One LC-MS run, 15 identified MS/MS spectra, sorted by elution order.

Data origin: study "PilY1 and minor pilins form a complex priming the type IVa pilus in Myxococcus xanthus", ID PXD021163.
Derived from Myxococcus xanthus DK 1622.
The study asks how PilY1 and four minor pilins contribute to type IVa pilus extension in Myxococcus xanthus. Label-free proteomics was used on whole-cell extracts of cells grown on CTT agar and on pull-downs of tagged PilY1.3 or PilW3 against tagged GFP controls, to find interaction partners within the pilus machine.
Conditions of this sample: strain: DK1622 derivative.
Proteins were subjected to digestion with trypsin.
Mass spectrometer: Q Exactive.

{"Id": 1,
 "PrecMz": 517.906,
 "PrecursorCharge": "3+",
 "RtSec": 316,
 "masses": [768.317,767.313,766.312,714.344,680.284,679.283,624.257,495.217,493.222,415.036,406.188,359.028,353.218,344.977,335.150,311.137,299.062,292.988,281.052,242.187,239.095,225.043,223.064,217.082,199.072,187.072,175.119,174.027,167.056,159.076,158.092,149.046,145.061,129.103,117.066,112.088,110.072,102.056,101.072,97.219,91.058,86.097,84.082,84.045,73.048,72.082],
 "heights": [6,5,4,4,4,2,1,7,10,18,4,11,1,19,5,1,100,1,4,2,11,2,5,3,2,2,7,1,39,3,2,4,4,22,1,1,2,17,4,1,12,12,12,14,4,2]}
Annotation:
175.119  y1
335.150  y2
406.188  y3
493.222  y4
679.283  y6
766.312  y7
242.187  b2
158.092  y1-17
353.218  b3-18
84.045  Imm-E-18
84.082  Imm-K-17
86.097  Imm-L/I
101.072  Imm-Q
102.056  Imm-E
112.088  Imm-R-17
Peptide call: LKEAQSESGESAC[Carbamidomethyl]R
Estimated probability: 90%
Alternative assignments: none
Protein: Phosphoenolpyruvate carboxylase (ppc, Q1D3N4) | Measured neutral mass: 1550.696 Da | Stretches of unproven order: L1-K2, E3-E7, G9-E10

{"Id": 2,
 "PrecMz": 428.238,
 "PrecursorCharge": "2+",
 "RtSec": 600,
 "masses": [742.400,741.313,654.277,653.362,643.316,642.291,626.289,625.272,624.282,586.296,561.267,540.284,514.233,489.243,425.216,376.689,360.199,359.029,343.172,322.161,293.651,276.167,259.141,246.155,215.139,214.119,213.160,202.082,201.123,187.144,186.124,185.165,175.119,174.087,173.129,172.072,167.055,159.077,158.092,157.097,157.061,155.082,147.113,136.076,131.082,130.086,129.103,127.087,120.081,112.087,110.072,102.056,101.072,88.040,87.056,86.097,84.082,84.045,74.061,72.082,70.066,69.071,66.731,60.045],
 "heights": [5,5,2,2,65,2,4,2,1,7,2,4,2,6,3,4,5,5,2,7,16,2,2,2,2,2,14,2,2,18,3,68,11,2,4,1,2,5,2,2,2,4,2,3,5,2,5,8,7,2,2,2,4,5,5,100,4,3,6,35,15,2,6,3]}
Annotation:
175.119  y1
246.155  y2
360.199  y3
489.243  y4
586.296  y5
293.651  y5(2+)
643.316  y6
322.161  y6(2+)
213.160  b2
158.092  y1-17
343.172  y3-17
626.289  y6-17
185.165  a2
127.087  internal GP-28
129.103  internal VG-28
155.082  internal GP
157.097  internal VG
70.066  Imm-P
72.082  Imm-V
84.045  Imm-E-18
86.097  Imm-L/I
87.056  Imm-N
102.056  Imm-E
112.087  Imm-R-17
Peptide call: LVGPENAR
Estimated probability: 99%
Alternative assignments: none
Protein: Lipoprotein (MXAN_2563, Q1D991) | Measured neutral mass: 854.461 Da | Stretches of unproven order: L1-V2

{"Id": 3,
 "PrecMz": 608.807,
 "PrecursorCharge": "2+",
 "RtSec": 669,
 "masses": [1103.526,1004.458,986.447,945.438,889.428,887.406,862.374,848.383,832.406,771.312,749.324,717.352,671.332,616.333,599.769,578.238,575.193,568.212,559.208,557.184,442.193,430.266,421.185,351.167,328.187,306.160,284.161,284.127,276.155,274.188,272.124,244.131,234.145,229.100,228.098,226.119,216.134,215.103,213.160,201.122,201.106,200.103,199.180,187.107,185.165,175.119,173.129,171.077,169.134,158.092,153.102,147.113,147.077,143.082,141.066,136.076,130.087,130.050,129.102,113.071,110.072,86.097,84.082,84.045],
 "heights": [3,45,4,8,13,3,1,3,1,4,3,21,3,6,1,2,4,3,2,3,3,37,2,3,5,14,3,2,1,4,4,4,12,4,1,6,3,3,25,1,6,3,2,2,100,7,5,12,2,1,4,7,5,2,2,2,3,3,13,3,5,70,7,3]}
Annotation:
147.113  y1
234.145  y2
430.266  y4
616.333  y6
832.406  y8
889.428  y9
1004.458  y10
1103.526  y11
213.160  b2
328.187  b3
129.102  y1-18
130.087  y1-17
216.134  y2-18
986.447  y10-18
185.165  a2
187.107  internal VS
215.103  internal VD
272.124  internal VDG
284.161  internal PVS
84.045  Imm-E-18
84.082  Imm-K-17
86.097  Imm-L/I
Peptide call: LVDGDTGEPVSK
Estimated probability: 99%
Alternative assignments: none
Protein: Alpha-2-macroglobulin (MXAN_2974, Q1D840) | Measured neutral mass: 1215.599 Da | Stretches of unproven order: D5-T6, G7-E8, P9-V10

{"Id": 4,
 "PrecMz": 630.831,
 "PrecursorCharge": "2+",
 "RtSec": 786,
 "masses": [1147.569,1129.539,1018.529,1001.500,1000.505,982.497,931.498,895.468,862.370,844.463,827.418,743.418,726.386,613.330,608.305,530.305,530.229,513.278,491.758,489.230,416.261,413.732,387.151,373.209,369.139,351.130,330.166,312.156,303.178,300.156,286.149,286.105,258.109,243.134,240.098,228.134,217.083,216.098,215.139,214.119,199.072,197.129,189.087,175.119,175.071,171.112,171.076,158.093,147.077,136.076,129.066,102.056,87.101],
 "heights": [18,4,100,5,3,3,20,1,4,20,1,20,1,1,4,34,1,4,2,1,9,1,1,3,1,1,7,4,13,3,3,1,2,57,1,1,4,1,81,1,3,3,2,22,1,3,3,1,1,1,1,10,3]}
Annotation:
175.119  y1
303.178  y2
416.261  y3
530.305  y4
743.418  y6
844.463  y7
931.498  y8
1018.529  y9
1147.569  y10
243.134  b2
330.166  b3
158.093  y1-17
286.149  y2-17
513.278  y4-17
726.386  y6-17
413.732  y7-18(2+)
1001.500  y9-17
312.156  b3-18
215.139  a2
147.077  internal SS-28
171.076  internal ST-18
175.071  internal SS
189.087  internal ST
199.072  internal ES-18
214.119  internal NV
216.098  internal TN
217.083  internal ES
228.134  internal NI
102.056  Imm-E
Peptide call: IESSTNVNIQR
Estimated probability: 99%
Alternative assignments: none
Protein: Right handed beta helix domain-containing protein (MXAN_7112, Q1CWJ8) | Measured neutral mass: 1259.647 Da | Stretches of unproven order: N6-V7

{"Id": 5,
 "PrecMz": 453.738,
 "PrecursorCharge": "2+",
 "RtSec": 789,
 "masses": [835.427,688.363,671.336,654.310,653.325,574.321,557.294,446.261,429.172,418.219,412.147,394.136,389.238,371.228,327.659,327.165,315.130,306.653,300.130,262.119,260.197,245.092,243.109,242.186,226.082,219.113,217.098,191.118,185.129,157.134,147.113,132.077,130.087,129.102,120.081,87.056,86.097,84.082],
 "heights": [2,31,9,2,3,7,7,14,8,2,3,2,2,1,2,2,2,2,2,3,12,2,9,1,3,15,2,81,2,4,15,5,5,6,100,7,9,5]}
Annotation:
147.113  y1
260.197  y2
389.238  y3
446.261  y4
574.321  y5
688.363  y6
835.427  y7
418.219  y7(2+)
219.113  b2
129.102  y1-18
130.087  y1-17
242.186  y2-18
371.228  y3-18
557.294  y5-17
671.336  y6-17
191.118  a2
243.109  internal NQ
262.119  internal FN
300.130  internal NQG
315.130  internal QGE
429.172  internal NQGE
84.082  Imm-K-17
86.097  Imm-L/I
87.056  Imm-N
120.081  Imm-F
Peptide call: AFNQGELK
Estimated probability: 99%
Alternative assignments: none
Protein: RND transporter, hydrophobe/amphiphile efflux-1 (HAE1) family (MXAN_2967, Q1D847) | Measured neutral mass: 905.461 Da | Stretches of unproven order: none

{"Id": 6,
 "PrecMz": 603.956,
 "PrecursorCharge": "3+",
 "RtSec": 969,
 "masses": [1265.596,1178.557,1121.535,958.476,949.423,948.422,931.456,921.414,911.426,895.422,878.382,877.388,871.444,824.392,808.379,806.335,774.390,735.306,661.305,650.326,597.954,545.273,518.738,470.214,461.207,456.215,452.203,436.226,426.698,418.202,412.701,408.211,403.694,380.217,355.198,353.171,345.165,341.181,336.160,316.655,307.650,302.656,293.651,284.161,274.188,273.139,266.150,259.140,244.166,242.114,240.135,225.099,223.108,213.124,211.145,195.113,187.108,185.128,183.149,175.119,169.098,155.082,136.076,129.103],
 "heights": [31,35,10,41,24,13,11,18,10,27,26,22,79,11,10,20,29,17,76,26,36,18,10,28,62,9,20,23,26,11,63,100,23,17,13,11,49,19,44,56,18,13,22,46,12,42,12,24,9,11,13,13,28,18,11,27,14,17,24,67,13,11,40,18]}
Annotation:
175.119  y1
418.202  y3
661.305  y5
774.390  y6
871.444  y7
436.226  y7(2+)
958.476  y8
1121.535  y9
1178.557  y10
1265.596  y11
408.211  b4
545.273  b5
273.139  b5(2+)
316.655  b6(2+)
345.165  b7(2+)
426.698  b8(2+)
470.214  b9(2+)
518.738  b10(2+)
307.650  b6-18(2+)
336.160  b7-18(2+)
921.414  b9-18
461.207  b9-18(2+)
380.217  a4
597.954  precursor-18(3+)
183.149  internal PL-28
211.145  internal PL
225.099  internal HS
355.198  internal SPLG
136.076  Imm-Y
Peptide call: RGGHHSGYSPLGWQDR
Estimated probability: 99%
Alternative assignments: none
Protein: Lipoprotein (MXAN_6622, Q1CXY3) | Measured neutral mass: 1808.846 Da | Stretches of unproven order: R1-H4, G12-W13, Q14-D15

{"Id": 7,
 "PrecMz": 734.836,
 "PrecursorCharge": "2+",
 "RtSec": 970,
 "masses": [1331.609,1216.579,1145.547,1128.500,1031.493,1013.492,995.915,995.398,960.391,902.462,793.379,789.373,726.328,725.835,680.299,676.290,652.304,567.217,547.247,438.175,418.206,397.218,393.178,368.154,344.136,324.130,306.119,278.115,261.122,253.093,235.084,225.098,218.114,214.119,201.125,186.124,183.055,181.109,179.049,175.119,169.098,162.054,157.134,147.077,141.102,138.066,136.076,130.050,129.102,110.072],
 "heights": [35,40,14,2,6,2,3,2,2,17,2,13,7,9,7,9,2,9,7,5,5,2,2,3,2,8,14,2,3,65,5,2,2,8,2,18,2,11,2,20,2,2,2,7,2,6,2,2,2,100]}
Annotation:
175.119  y1
418.206  y3
547.247  y4
676.290  y5
789.373  y6
902.462  y7
1031.493  y8
1145.547  y9
1216.579  y10
1331.609  y11
253.093  b2
324.130  b3
438.175  b4
567.217  b5
680.299  b6
793.379  b7
1013.492  y8-18
235.084  b2-18
306.119  b3-18
225.098  a2
652.304  a6
725.835  precursor-18(2+)
726.328  precursor-17(2+)
110.072  Imm-H
Peptide call: HDANELLEENER
Estimated probability: 99%
Alternative assignments: none
Protein: Signal peptidase I (lepB, Q1D6M0) | Measured neutral mass: 1467.657 Da | Stretches of unproven order: N10-E11

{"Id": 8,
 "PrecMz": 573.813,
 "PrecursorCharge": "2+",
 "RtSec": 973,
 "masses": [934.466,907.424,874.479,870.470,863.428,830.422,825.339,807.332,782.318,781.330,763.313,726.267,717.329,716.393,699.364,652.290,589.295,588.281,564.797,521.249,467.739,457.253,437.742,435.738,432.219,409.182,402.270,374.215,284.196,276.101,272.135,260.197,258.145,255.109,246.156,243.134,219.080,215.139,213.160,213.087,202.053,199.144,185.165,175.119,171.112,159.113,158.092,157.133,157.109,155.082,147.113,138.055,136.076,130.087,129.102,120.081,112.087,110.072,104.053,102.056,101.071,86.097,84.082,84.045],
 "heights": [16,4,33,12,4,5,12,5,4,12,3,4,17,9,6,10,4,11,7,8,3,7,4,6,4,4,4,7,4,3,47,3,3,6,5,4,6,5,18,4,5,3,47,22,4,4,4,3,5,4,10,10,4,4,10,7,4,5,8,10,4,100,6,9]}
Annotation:
147.113  y1
260.197  y2
402.270  y4
716.393  y7
863.428  y8
432.219  y8(2+)
934.466  y9
467.739  y9(2+)
213.160  b2
284.196  b3
129.102  y1-18
130.087  y1-17
699.364  y7-17
870.470  y9-64
435.738  y9-64(2+)
185.165  a2
84.045  Imm-E-18
84.082  Imm-K-17
86.097  Imm-L/I
101.071  Imm-Q
102.056  Imm-E
104.053  Imm-M
Peptide call: LVAM[Oxidation]QGEAALK
Estimated probability: 99%
Alternative assignments: none
Protein: Tol-pal system protein YbgF (ygbF, Q1D227) | Measured neutral mass: 1145.611 Da | Stretches of unproven order: L1-V2, Q5-E7

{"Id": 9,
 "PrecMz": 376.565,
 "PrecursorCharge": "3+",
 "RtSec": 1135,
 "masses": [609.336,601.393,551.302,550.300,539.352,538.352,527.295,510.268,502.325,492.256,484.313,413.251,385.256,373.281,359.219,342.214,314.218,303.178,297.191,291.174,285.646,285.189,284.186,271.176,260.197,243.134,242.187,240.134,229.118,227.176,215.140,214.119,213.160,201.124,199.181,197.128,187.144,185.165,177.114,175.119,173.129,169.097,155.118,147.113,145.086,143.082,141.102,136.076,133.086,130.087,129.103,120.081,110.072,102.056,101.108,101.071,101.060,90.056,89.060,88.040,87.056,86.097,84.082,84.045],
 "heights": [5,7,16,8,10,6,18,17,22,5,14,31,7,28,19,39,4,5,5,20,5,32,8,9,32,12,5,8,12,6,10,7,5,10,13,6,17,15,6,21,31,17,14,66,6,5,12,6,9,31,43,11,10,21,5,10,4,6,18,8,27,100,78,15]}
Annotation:
147.113  y1
260.197  y2
373.281  y3
187.144  y3(2+)
502.325  y4
601.393  y5
271.176  b3
342.214  b4
413.251  b5
527.295  b6
129.103  y1-18
130.087  y1-17
242.187  y2-18
484.313  y4-18
510.268  b6-17
609.336  b7-17
101.108  a1
314.218  a4
385.256  a5
143.082  internal AA
199.181  internal LL-28
201.124  internal VE-28
214.119  internal NV
215.140  internal EL-28
227.176  internal LL
229.118  internal VE
243.134  internal EL
84.045  Imm-E-18
84.082  Imm-K-17
86.097  Imm-L/I
87.056  Imm-N
102.056  Imm-E
Peptide call: KAAAANVELLK
Estimated probability: 99%
Alternative assignments: none
Protein: Uncharacterized protein (MXAN_0572, Q1DET2) | Measured neutral mass: 1126.673 Da | Stretches of unproven order: K1-A3

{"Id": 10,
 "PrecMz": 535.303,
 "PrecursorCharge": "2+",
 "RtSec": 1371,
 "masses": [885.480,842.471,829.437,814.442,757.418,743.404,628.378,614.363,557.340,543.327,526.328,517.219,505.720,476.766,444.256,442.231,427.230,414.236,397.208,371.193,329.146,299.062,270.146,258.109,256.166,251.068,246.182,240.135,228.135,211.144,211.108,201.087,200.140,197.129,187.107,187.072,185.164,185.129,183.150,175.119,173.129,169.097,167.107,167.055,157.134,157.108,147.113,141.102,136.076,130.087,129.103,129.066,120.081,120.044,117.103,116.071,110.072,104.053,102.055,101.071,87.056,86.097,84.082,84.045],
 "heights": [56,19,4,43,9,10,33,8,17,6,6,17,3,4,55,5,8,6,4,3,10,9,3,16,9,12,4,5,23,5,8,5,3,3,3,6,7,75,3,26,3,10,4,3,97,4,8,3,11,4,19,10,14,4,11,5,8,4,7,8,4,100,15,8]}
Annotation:
175.119  y1
444.256  y4
557.340  y5
628.378  y6
757.418  y7
814.442  y8
885.480  y9
185.129  b2
256.166  b3
442.231  b5
157.108  y1-18
427.230  y4-17
157.134  a2
414.236  a5
101.071  internal AG-28
129.066  internal AG
183.150  internal LP-28
187.072  internal GE
201.087  internal EA
211.144  internal LP
258.109  internal AGE
270.146  internal PTA
329.146  internal AGEA
371.193  internal LAGE
84.045  Imm-E-18
86.097  Imm-L/I
102.055  Imm-E
Peptide call: ALAGEALPTAR
Estimated probability: 99%
Alternative assignments: none
Protein: Tetratricopeptide repeat protein (MXAN_4590, Q1D3L5) | Measured neutral mass: 1068.591 Da | Stretches of unproven order: A1-L2, P8-A10

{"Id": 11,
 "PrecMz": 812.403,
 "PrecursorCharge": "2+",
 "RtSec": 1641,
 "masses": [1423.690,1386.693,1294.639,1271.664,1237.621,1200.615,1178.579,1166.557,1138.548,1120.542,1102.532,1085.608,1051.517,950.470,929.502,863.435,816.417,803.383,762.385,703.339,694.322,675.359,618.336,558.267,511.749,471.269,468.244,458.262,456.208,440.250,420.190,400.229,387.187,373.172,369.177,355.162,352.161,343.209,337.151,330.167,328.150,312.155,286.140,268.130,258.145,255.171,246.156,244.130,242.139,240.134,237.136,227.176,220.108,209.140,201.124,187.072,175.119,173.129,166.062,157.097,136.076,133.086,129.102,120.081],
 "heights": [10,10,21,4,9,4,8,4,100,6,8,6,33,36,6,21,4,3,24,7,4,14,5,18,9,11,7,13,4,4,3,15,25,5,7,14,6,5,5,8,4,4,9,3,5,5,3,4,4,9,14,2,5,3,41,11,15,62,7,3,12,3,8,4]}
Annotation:
175.119  y1
246.156  y2
343.209  y3
400.229  y4
471.269  y5
618.336  y6
675.359  y7
762.385  y8
863.435  y9
950.470  y10
1051.517  y11
1138.548  y12
1237.621  y13
1294.639  y14
1423.690  y15
201.124  b2
330.167  b3
387.187  b4
1120.542  y12-18
703.339  y15-18(2+)
312.155  b3-18
369.177  b4-18
468.244  b5-18
173.129  a2
129.102  internal GV-28
157.097  internal GV
187.072  internal EG
244.130  internal GVS
268.130  internal EGV-18
286.140  internal EGV
373.172  internal EGVS
120.081  Imm-F
Peptide call: SIEGVSTSTSGFAGPAR
Estimated probability: 99%
Alternative assignments: none
Protein: Phage tail sheath protein (MXAN_4494, Q1D3W0) | Measured neutral mass: 1622.791 Da | Stretches of unproven order: S1-I2
Probable co-eluting peptide: VHDADGVLLGEAAAER (2+), giving b2 237.136, b3 352.161, y8 816.417, y9 929.502, y12 1200.615, y13 1271.664, y14 1386.693

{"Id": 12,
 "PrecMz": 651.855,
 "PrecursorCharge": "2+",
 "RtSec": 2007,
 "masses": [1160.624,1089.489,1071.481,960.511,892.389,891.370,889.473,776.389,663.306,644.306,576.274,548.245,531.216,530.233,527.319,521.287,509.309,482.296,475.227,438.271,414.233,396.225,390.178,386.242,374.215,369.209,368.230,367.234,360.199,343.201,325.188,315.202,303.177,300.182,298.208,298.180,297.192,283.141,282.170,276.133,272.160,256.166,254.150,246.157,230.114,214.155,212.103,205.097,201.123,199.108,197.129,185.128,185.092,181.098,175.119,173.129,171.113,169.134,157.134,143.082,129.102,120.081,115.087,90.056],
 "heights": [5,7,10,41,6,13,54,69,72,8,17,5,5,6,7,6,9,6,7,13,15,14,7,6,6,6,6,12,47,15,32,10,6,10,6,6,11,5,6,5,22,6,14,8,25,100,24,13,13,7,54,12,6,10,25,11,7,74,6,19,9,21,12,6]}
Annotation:
175.119  y1
303.177  y2
360.199  y3
475.227  y4
576.274  y5
663.306  y6
776.389  y7
889.473  y8
960.511  y9
1160.624  y11
143.082  b2
230.114  b3
343.201  b4
414.233  b5
527.319  b6
212.103  b3-18
325.188  b4-18
396.225  b5-18
509.309  b6-18
115.087  a2
315.202  a4
386.242  a5
157.134  internal LA-28
173.129  internal SL-28
185.128  internal LA
201.123  internal SL
254.150  internal ASL-18
272.160  internal ASL
Peptide call: AASLALLSTDGQR
Estimated probability: 99%
Alternative assignments: none
Protein: Prepilin-type N-terminal cleavage/methylation domain protein (MXAN_1369, Q1DCJ7) | Measured neutral mass: 1301.695 Da | Stretches of unproven order: none

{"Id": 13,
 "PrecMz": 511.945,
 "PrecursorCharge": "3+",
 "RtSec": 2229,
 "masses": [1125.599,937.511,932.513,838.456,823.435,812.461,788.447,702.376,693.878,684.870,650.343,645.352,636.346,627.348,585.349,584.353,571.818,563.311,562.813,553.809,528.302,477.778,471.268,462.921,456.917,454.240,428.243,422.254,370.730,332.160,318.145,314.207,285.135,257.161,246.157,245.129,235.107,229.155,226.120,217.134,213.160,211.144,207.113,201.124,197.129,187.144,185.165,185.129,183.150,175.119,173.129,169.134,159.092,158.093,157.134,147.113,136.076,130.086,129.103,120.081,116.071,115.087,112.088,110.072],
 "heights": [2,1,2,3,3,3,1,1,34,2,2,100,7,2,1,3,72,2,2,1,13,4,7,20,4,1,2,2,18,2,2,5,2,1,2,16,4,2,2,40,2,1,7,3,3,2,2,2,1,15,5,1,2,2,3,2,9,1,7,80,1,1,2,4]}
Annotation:
175.119  y1
246.157  y2
471.268  y4
584.353  y5
370.730  y6(2+)
428.243  y7(2+)
477.778  y8(2+)
528.302  y9(2+)
571.818  y10(2+)
645.352  y11(2+)
693.878  y12(2+)
462.921  y12(3+)
245.129  b2
158.093  y1-17
454.240  y4-17
838.456  y7-17
1125.599  y10-17
562.813  y10-18(2+)
636.346  y11-18(2+)
684.870  y12-18(2+)
217.134  a2
173.129  internal TV-28
183.150  internal LP-28
201.124  internal TV
207.113  internal FS-28
211.144  internal LP
226.120  internal PQ
235.107  internal FS
332.160  internal PFS
112.088  Imm-R-17
120.081  Imm-F
563.311  y10-18(2+)+i
Peptide call: FPFSTVDRLPQAR
Estimated probability: 99%
Alternative assignments: none
Protein: Lipoprotein (MXAN_0793, Q1DE67) | Measured neutral mass: 1532.813 Da | Stretches of unproven order: P10-Q11

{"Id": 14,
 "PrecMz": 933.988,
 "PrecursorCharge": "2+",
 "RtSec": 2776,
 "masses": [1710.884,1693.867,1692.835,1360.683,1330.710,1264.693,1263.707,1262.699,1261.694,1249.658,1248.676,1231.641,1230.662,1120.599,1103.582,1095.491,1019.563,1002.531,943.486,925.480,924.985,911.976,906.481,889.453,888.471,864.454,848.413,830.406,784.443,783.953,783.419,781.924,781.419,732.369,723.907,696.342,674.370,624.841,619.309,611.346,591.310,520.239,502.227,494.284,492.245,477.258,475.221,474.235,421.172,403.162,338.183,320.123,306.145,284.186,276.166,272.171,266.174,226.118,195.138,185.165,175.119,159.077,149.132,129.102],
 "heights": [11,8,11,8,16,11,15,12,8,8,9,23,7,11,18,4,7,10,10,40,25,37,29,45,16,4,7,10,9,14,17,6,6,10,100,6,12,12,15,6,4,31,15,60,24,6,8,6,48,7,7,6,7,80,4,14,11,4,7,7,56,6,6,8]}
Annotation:
175.119  y1
494.284  y3
696.342  y5
906.481  y7
1019.563  y8
1248.676  y10
624.841  y10(2+)
674.370  y11(2+)
723.907  y12(2+)
781.419  y13(2+)
159.077  b2
306.145  b3
421.172  b4
520.239  b5
619.309  b6
848.413  b8
477.258  y3-17
888.471  y7-18
889.453  y7-17
1002.531  y8-17
1103.582  y9-17
1230.662  y10-18
1231.641  y10-17
1330.710  y11-17
403.162  b4-18
502.227  b5-18
830.406  b8-18
943.486  b9-18
492.245  a5
591.310  a6
924.985  precursor-18(2+)
925.480  precursor-17(2+)
320.123  internal GFD
732.369  internal PLSDYR
781.924  y13(2+)+i
Peptide call: TGFDVVQTLPLSDYRR
Estimated probability: 99%
Alternative assignments: none
Protein: Uncharacterized protein (MXAN_4641, Q1D3G6) | Measured neutral mass: 1865.961 Da | Stretches of unproven order: T1-G2, Q7-T8, P10-L11, S12-D13, Y14-R15

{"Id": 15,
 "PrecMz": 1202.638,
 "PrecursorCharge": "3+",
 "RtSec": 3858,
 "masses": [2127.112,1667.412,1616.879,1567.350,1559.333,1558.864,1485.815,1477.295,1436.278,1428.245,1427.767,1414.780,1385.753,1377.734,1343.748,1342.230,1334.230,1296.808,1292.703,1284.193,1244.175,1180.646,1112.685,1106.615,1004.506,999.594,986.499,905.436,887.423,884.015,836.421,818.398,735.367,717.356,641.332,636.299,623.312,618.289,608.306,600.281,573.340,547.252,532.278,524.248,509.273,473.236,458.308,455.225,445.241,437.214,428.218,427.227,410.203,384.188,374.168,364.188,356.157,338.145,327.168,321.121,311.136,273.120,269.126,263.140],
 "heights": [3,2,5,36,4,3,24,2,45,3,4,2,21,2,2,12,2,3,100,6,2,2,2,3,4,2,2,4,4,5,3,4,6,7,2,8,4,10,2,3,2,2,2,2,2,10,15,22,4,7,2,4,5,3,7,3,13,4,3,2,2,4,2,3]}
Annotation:
458.308  y4
573.340  y5
999.594  y9
1112.685  y10
1296.808  y12
884.015  y16(2+)
1106.615  y20(2+)
1244.175  y22(2+)
1292.703  y23(2+)
1342.230  y24(2+)
1385.753  y25(2+)
1436.278  y26(2+)
1485.815  y27(2+)
1567.350  y28(2+)
1616.879  y29(2+)
1667.412  y30(2+)
273.120  b4
374.168  b5
473.236  b6
636.299  b7
735.367  b8
836.421  b9
1284.193  y23-17(2+)
1427.767  y26-17(2+)
1477.295  y27-17(2+)
356.157  b5-18
455.225  b6-18
618.289  b7-18
717.356  b8-18
818.398  b9-18
905.436  b10-18
1004.506  b11-18
445.241  a6
608.306  a7
263.140  internal VY
364.188  internal TVY
Peptide call: SGGATVYVTSVPQFNTTEQRGEALLAQVKDIVAR
Estimated probability: 90%
Alternative assignments: none
Protein: Lactonizing lipase (MXAN_5522, Q1D108) | Measured neutral mass: 3604.892 Da | Stretches of unproven order: S1-A4, Q13-F14, N15-E18, Q19-E22, A23-L24, A26-K29, I31-R34